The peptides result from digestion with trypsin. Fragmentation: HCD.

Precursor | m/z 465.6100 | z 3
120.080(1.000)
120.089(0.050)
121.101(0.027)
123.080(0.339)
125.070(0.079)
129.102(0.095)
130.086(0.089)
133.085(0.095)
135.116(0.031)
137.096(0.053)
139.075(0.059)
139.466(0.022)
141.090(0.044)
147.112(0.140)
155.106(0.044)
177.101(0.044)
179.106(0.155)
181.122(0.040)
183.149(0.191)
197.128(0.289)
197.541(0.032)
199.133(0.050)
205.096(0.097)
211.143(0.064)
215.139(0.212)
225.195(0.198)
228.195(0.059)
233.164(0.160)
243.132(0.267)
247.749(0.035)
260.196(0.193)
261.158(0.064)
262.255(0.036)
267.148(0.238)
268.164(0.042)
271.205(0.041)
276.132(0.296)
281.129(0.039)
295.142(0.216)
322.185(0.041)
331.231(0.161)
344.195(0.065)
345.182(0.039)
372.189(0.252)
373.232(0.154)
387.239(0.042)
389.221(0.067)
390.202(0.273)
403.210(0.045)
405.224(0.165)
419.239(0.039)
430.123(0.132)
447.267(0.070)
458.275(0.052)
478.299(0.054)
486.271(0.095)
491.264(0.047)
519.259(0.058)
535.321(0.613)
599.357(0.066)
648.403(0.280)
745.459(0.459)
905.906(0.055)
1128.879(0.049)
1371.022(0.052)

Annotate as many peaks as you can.
120.080 (imm(F)), 129.102 (y1-H2O), 130.086 (y1-NH3), 147.112 (y1), 177.101 (internal GF-CO), 183.149 (internal LP-CO), 205.096 (internal GF), 211.143 (internal LP), 215.139 (a2), 233.164 (internal LF-CO), 243.132 (b2), 260.196 (y2), 261.158 (internal LF), 267.148 (internal FF-CO), 268.164 (y5(2+)), 276.132 (internal GFA), 295.142 (internal FF), 331.231 (y3), 372.189 (b3-H2O), 373.232 (y7(2+)), 390.202 (b3), 478.299 (y4), 486.271 (internal PLGFA), 519.259 (b4-H2O), 535.321 (y5), 648.403 (y6), 745.459 (y7)

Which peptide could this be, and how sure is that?
ELFFLPLGFALK
How sure: probable, 90%
Other candidates: none in contention

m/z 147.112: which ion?
That's y1 at m/z 147.112, in other words the last residue (K), charge 1+.

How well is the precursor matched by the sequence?
The error is +5.2 ppm relative to the theoretical m/z of 465.6076.